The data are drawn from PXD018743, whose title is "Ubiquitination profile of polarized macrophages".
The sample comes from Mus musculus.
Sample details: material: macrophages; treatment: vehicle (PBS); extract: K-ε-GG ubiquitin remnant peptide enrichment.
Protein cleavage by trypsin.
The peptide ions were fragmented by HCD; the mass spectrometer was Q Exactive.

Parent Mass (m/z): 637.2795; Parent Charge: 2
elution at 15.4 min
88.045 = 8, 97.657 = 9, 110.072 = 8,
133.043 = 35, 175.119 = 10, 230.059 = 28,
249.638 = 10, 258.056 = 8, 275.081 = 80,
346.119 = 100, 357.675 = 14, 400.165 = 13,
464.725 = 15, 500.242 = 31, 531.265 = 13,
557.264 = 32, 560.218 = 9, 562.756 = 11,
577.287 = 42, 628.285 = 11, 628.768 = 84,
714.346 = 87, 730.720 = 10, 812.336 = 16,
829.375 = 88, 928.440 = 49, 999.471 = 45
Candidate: C[Carbamidomethyl]NAVDHC[Carbamidomethyl]K[GG]R
Match confidence: 0.99
Modifications: carbamidomethylation on C1, carbamidomethylation on C7 and a diglycine remnant of ubiquitin on K8; Elemental formula: C48H80N20O17S2; Calculated monoisotopic mass: 1272.5452 Da; Mass error: -0.6 ppm; Matched intensity: 87%; Backbone bonds with an ion: 7 of 8; Protein: Prosaposin (Psap, Q61207); Species: Mus musculus; Neutral mass: 1272.544 Da; Order not fixed by the main ion series: C7-K8
Fragment assignments:
Imm-H 110.07
a(1) 133.04
y(1) 175.12
b(2)-NH3 258.06
b(2) 275.08
b(3) 346.12
y(4)²⁺ 357.68
y(6)²⁺ 464.73
y(7)²⁺ 500.24
y(8)²⁺ 557.26
b(5) 560.22
y(3) 577.29
prec-NH3²⁺ 628.77
y(4) 714.35
y(5)-NH3 812.34
y(5) 829.38
y(6) 928.44
y(7) 999.47